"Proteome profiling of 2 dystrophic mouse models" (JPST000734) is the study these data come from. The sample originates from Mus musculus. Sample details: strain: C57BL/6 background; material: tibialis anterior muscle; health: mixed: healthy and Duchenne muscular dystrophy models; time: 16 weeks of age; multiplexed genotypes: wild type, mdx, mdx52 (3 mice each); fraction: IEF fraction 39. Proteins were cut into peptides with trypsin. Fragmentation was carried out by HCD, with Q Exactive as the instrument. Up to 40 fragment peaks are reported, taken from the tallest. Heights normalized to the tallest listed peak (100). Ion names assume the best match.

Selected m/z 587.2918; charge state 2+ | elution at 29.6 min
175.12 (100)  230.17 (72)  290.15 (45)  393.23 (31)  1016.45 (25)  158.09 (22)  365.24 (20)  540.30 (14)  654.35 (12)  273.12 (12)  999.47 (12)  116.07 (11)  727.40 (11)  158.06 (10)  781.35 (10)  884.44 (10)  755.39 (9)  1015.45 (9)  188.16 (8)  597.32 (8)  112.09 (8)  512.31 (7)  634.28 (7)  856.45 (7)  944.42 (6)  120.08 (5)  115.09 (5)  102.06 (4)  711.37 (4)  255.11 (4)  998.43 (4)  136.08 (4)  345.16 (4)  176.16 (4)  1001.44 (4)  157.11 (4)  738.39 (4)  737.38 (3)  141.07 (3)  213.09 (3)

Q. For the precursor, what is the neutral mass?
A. Subtract 1.00728 from the m/z and multiply the result by 2: 1172.569 Da.

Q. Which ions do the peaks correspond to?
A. 175.12: y1; 290.15: y2; 634.28: y6; 781.35: y7; 393.23: b1; 540.30: b2; 597.32: b3; 654.35: b4; 755.39: b5; 884.44: b6; 999.47: b7; 157.11: y1-18; 158.09: y1-17; 273.12: y2-17; 737.38: b5-18; 365.24: a1; 512.31: a2; 727.40: a5; 856.45: a6; 102.06: immonium E; 112.09: immonium R-17; 120.08: immonium F; 136.08: immonium Y; 230.17: tag ion

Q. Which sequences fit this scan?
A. (+229.16)-YFGGTEDR
Match confidence: 0.99

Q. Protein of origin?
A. Fascin (Fscn1, Q61553), residues 111 to 118.

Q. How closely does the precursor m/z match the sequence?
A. Referenced to the computed m/z of 587.2905, the error is +2.2 ppm.

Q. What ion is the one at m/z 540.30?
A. For m/z 540.30, the assignment is b2: the first 2 residues (YF), charge 1+.